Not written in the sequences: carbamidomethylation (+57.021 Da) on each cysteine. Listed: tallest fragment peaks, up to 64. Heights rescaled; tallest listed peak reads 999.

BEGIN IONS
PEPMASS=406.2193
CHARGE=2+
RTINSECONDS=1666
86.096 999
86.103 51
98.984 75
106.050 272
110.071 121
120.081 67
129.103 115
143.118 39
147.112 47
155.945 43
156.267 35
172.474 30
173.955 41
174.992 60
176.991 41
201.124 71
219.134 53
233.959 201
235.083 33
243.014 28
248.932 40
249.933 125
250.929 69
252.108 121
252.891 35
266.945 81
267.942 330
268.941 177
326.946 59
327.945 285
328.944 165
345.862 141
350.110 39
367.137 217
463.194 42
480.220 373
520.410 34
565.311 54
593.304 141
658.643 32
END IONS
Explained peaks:
106.050 → y1 +S
219.134 → y2 +L
252.108 → b2 +NH
367.137 → b3 +D
480.220 → b4 +L
593.304 → b5 +L
201.124 → y2-H2O
235.083 → b2-NH3
350.110 → b3-NH3
463.194 → b4-NH3
565.311 → a5
86.096 → Imm-L/I
110.071 → Imm-H
Proposed peptide: NHDLLLS, probability 0.98
Modified residues: none
Elemental formula: C35H58N10O12
Precursor error: +0.6 ppm
Matched intensity: 51%
Backbone bonds with an ion: 5 of 6
Precursor neutral mass: 810.424 Da
Cleavage: one end was not made by the enzyme

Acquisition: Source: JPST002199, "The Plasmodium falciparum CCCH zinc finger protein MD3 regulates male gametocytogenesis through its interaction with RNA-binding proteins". Recorded for this sample: organism: Plasmodium falciparum. Proteins were proteolysed with trypsin. The experiment used HCD for fragmentation.